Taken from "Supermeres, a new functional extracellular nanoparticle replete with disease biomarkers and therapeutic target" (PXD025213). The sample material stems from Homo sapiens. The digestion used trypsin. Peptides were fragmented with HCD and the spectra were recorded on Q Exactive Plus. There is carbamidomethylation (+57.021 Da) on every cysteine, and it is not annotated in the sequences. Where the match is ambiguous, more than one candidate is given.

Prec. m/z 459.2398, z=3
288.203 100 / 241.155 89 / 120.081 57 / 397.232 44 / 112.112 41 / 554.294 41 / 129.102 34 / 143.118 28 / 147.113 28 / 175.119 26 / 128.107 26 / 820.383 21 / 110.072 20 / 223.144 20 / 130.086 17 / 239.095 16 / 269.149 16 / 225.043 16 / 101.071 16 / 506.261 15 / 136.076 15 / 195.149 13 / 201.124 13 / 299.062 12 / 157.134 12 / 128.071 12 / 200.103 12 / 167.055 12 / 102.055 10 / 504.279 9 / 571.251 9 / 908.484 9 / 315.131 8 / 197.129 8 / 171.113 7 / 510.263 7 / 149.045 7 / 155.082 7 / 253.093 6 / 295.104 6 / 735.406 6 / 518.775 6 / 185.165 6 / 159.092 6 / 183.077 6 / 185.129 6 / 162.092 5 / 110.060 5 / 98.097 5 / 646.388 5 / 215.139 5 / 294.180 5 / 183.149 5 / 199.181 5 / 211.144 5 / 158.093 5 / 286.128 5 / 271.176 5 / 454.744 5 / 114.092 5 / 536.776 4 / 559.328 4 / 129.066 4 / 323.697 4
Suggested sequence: [+42.0106]-LYHDIAQQAFK (prob. 0.20) or KKELDEEESIR (prob. 0.05) or none of these (prob. 0.75)
Measured neutral mass: 1374.698 Da
Annotated peaks, taking the likeliest candidate: Q immonium = 101.071, H immonium = 110.072, F immonium = 120.081, a1 = 128.107, y1-H2O = 129.102, y1-NH3 = 130.086, Y immonium = 136.076, y1 = 147.113, b4++ = 286.128, y2 = 294.180, b4 = 571.251